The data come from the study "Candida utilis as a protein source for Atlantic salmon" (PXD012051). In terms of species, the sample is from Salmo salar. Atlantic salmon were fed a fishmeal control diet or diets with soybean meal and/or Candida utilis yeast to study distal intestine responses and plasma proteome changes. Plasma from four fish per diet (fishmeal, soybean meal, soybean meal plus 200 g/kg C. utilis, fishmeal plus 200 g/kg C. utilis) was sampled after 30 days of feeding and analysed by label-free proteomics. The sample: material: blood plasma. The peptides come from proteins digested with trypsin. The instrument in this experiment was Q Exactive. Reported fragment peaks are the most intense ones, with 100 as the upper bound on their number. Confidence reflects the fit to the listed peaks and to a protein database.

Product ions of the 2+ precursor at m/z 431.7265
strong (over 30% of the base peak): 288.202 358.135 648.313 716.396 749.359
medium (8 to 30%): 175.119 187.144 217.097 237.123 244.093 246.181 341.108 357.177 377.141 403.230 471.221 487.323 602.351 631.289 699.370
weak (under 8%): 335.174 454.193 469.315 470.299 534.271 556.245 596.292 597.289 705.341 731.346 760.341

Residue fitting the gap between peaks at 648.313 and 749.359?
Peak-to-peak difference 101.046; matches threonine (T), residue mass 101.048.

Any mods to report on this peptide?
No.

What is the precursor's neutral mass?
861.438 Da, which is the difference m/z − 1.00728 multiplied by 2.

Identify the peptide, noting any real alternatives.
* ITNMDLR: high

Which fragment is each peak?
{"175.119": "y1", "288.202": "y2", "403.230": "y3", "534.271": "y4", "648.313": "y5", "749.359": "y6", "631.289": "y5-NH3", "731.346": "y6-H2O", "187.144": "a2"}

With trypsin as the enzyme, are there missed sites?
Count: 0.

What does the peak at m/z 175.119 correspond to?
It is y1 at m/z 175.119: the last residue (R), charge 1+.

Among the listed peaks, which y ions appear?
y1, y2, y3, y4, y5 and y6.